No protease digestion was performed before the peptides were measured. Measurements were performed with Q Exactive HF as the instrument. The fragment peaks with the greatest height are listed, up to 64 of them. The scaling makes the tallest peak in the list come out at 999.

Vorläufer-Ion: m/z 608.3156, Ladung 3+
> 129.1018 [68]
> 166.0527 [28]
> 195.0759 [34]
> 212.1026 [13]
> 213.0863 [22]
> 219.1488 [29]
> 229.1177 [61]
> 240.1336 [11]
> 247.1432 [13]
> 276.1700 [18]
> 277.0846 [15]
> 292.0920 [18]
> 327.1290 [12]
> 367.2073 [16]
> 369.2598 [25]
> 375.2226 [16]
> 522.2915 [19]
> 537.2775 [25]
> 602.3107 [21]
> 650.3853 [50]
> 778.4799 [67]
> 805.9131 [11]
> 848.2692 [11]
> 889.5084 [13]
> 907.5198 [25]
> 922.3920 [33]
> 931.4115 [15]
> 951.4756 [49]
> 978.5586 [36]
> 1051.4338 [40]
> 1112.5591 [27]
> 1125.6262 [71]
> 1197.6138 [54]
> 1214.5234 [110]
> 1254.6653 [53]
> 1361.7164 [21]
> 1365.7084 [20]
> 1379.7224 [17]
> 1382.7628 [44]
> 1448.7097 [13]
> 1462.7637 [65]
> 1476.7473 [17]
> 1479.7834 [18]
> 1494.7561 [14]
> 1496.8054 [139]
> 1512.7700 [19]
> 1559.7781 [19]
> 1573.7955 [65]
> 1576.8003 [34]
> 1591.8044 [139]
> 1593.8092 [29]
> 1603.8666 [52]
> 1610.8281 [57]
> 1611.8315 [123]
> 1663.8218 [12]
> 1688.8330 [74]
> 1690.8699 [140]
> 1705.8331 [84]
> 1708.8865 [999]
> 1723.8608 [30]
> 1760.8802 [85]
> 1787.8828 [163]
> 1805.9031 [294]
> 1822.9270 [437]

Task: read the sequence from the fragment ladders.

The precursor ion at m/z 608.3156 carries charge 3+, so its neutral mass is 1821.925 Da.

y series, C-terminal end first, starting from the mass of water plus a proton (19.018):
y ion 375.2226: +356.2048 = a gap of unknown composition
y ion 522.2915: +147.0689 = F
y ion 650.3853: +128.0938 = K
y ion 778.4799: +128.0946 = K
y ion 907.5198: +129.0399 = E
y ion 978.5586: +71.0388 = A
y ion 1125.6262: +147.0676 = F
y ion 1254.6653: +129.0391 = E
y ion 1382.7628: +128.0975 = K
y ion 1496.8054: +114.0426 = N
y ion 1611.8315: +115.0261 = D
y ion 1708.8865: +97.0550 = P
Going from the last y ion to the whole peptide (MH+): 114.05 = N

In the b series, reading runs from the N-terminus and begins at a proton (1.007):
b2 212.1026: +211.0953 = perhaps N + P (order unknown)
b3 327.1290: +115.0264 = D
b ion 1448.7097: +1121.5807 = a gap of unknown composition
b ion 1576.8003: +128.0906 = K
Gap from the last b ion to MH+ - H2O: 228.12 = perhaps D + L/I, or E + V (order unknown)

That gives NPDNKEFAEKKFK<gap 228.12>; these steps do not settle the rest.

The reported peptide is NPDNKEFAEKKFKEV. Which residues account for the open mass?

228.12 Da is EV, whose residues add up to 228.111.
Peptide mass: 1821.926 Da (calculated).

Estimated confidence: 0.99
Interpreted peaks:
1708.8865: y14
1822.9270: prec
1690.8699: y14-H2O
1496.8054: y12
1611.8315: y13
1688.8330: b14-NH3
1125.6262: y9
778.4799: y6
229.1177: y2-H2O
1254.6653: y10
650.3853: y5
1382.7628: y11
978.5586: y8
1576.8003: b13
195.0759: b2-NH3
1593.8092: y13-H2O
907.5198: y7
213.0863: int. PD
602.3107: prec-H2O 3+
1559.7781: b13-NH3
522.2915: y4
1479.7834: y12-NH3
276.1700: int. KF
375.2226: y3
212.1026: b2
889.5084: y7-H2O
1448.7097: b12
327.1290: b3